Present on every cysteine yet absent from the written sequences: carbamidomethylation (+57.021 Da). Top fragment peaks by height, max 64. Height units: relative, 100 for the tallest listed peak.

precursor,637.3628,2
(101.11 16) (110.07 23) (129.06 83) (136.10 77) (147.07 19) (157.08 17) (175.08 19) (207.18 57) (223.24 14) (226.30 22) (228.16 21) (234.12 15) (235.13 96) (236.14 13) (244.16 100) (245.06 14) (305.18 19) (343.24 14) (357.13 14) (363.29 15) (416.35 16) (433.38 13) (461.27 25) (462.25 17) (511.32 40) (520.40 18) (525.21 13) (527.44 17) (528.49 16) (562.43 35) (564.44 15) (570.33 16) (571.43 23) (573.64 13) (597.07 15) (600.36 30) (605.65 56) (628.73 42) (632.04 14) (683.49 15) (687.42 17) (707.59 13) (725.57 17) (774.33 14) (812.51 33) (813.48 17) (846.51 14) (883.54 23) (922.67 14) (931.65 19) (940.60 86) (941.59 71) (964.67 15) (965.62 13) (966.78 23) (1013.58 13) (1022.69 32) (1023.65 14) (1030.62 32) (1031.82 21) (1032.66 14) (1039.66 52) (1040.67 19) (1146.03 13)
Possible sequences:
#1 KIDAVGM[+15.9949]SLVPK 0.50
#2 KLDAVGM[+15.9949]SLVPK 0.50
Mass alone cannot separate the I and L versions.
Neutral mass: 1272.711 Da
Identified fragments under the best match: [(147.07, "y1"), (244.16, "y2"), (343.24, "y3"), (846.51, "y8"), (573.64, "y11^2"), (357.13, "b3"), (527.44, "b5"), (931.65, "b9"), (1030.62, "b10"), (129.06, "y1-18"), (1013.58, "b10-17"), (101.11, "a1"), (564.44, "b11^2 or y11-18^2"), (628.73, "prec-18^2"), (1031.82, "b10 iso1")]

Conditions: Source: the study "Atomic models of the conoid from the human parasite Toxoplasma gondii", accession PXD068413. The material is from Toxoplasma gondii. The proteins underwent trypsin digestion. The measurements were made on Orbitrap Eclipse. The fragment scans are low resolution (about ±0.5 m/z).